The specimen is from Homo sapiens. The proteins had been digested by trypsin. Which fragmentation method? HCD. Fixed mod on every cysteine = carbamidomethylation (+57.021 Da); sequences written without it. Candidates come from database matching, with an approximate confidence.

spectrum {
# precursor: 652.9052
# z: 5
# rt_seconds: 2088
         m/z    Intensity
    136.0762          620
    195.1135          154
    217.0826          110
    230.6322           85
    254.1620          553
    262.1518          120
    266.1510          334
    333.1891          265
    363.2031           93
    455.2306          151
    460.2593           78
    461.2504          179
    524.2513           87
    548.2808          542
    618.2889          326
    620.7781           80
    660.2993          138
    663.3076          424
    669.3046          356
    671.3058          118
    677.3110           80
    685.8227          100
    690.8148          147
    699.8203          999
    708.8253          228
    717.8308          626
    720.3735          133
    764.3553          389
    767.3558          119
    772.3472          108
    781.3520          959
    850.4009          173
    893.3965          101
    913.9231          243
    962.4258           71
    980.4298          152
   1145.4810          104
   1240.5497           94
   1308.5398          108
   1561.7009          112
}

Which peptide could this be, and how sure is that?
RPHKEEEEEAYYPPAPPPYSETDSQASR (prob. 99%)

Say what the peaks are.
imm. Y (136.0762), internal-PP (195.1135), internal-SE (217.0826), b2 (254.1620), y2 (262.1518), internal-PPA (266.1510), y3 (333.1891), internal-PPAP (363.2031), internal-PPPY (455.2306), internal-PPAPP (460.2593), y4 (461.2504), internal-HKEE (524.2513), y5 (548.2808), b10^2+ (618.2889), y11^2+ (620.7781), y12-18^2+ (660.2993), y6 (663.3076), y12^2+ (669.3046), internal-PPPYSE (671.3058), b11-18^2+ (690.8148), b11^2+ (699.8203), y13-18^2+ (708.8253), y13^2+ (717.8308), y7 (764.3553), b12-18^2+ (772.3472), b12^2+ (781.3520), y16^2+ (850.4009), y8 (893.3965), b15^2+ (913.9231), y9-18 (962.4258), y9 (980.4298), y11 (1240.5497), b12 (1561.7009)

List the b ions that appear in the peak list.
b2, b10, b11, b12 and b15.

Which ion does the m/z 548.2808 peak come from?
You are looking at y5 at m/z 548.2808, which corresponds to the last 5 residues (SQASR), charge 1+.